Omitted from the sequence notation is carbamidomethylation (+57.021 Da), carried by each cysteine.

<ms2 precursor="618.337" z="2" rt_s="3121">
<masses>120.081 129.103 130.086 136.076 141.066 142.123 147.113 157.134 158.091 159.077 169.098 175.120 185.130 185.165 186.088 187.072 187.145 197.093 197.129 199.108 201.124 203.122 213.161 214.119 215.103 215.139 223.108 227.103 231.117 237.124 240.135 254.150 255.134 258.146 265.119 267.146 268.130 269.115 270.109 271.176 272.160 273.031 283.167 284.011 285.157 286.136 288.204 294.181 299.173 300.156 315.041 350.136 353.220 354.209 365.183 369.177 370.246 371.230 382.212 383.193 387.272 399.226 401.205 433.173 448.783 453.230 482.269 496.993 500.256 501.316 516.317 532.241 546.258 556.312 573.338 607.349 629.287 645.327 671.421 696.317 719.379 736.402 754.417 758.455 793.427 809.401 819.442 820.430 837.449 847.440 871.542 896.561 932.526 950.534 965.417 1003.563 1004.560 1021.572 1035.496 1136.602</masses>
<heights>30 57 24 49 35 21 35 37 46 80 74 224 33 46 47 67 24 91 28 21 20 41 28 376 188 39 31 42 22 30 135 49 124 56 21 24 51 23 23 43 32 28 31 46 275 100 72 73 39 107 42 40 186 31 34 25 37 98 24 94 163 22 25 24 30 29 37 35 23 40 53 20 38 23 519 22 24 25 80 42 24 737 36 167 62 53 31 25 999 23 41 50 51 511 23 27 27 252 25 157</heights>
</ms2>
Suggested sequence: VN(deam)ALTYGEVLR (confidence 99%)
Mods: deamidation on N2 | Bond coverage: 10 of 10 | Protein match: Engulfment and cell motility protein 3 (ELMO3, Q96BJ8) | Protein positions: 493-503
Identified fragments:
ion	m/z
Imm-Y	136.076
int(AL-CO)	157.134
y1-NH3	158.091
int(N(deam)A-CO)	159.077
y1	175.120
int(AL)	185.130
int(VL-CO)	185.165
int(N(deam)A)	187.072
int(LT-CO)	187.145
b2-H2O	197.093
int(LT-H2O)	197.129
int(VL)	213.161
b2	215.103
int(LT)	215.139
int(TY-CO)	237.124
a3	258.146
int(TY)	265.119
b3-H2O	268.130
b3-NH3	269.115
y2-NH3	271.176
y2	288.204
int(N(deam)AL)	300.156
int(YGE)	350.136
y3-NH3	370.246
a4	371.230
y3	387.272
b4	399.226
int(N(deam)ALT)	401.205
y4	516.317
y5-NH3	556.312
y5	573.338
b6-H2O	645.327
y6-NH3	719.379
y6	736.402
y7-H2O	819.442
y7-NH3	820.430
y7	837.449
y8-H2O	932.526
y8	950.534
y9-H2O	1003.563
y9-H2O M+1	1004.560
y9	1021.572
y10	1136.602

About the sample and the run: Taxonomy: Homo sapiens. Proteins were proteolysed with trypsin. Frag. method: HCD.